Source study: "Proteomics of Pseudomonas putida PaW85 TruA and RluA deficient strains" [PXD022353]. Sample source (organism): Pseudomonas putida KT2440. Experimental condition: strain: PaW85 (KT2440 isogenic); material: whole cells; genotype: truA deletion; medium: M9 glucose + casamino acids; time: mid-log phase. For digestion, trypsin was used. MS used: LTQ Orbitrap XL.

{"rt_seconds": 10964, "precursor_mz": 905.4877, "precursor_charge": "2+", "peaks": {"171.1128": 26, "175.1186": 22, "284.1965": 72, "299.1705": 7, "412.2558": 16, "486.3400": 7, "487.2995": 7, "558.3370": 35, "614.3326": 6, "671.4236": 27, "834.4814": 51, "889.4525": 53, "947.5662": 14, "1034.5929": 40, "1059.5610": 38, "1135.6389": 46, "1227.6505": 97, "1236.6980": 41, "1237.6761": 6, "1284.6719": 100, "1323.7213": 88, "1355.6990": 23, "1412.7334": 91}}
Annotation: y1 = 175.1186, y4 = 487.2995, y5 = 558.3370, y6 = 671.4236, y7 = 834.4814, y8 = 947.5662, y9 = 1034.5929, y10 = 1135.6389, y11 = 1236.6980, y12 = 1323.7213, internal-GL = 171.1128
Top hit: TGLSQSTTSLYLAALQR
Confidence: high, 99%
Chemical formula: C78H132N22O27
Bond coverage: 10 of 16
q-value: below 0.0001
Taxon: Pseudomonas putida
Order taken from the database: T1-Q5, A14-Q16